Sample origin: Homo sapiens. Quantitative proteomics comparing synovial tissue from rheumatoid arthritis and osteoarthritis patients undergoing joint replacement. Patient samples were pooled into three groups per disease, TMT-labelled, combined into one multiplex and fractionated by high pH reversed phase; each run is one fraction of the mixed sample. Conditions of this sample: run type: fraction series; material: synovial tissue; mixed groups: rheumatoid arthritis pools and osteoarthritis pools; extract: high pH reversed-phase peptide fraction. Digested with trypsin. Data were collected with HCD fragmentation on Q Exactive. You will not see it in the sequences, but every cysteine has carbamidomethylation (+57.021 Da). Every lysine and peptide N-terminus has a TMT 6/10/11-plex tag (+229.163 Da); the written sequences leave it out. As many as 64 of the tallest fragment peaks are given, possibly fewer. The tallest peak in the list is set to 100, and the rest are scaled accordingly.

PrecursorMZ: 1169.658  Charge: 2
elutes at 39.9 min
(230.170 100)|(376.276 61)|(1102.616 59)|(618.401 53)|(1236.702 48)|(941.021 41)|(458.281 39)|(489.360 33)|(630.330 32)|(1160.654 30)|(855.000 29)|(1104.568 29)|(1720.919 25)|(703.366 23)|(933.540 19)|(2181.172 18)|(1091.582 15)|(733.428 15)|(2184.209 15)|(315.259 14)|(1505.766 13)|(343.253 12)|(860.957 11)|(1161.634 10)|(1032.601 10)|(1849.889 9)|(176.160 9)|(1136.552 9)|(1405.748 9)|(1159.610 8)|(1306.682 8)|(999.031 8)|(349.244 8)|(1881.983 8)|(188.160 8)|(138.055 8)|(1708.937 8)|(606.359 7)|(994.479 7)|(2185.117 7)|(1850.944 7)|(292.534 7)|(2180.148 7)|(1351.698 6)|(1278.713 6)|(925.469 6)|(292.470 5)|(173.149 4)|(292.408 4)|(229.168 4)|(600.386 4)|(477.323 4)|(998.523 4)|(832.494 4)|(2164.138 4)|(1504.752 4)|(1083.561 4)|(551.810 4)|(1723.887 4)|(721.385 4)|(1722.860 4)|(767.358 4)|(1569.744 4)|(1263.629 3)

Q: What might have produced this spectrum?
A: IDGDKDGFVTVDELK
Est. probability: 99%
Alternative assignments: none

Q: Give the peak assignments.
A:
230.17  cleaved tag
315.26  a1
343.25  b1
376.28  y1
458.28  b2
489.36  y2
600.39  y3-18
618.40  y3
630.33  b4
733.43  y4
832.49  y5
855.00  y11^2
860.96  b12^2
925.47  b13^2
933.54  y6
941.02  y13^2
998.52  y14^2
999.03  y14^2+i
1032.60  y7
1102.62  b6
1160.65  prec-18^2
1236.70  y9
1278.71  a8
1306.68  b8
1405.75  b9
1720.92  b12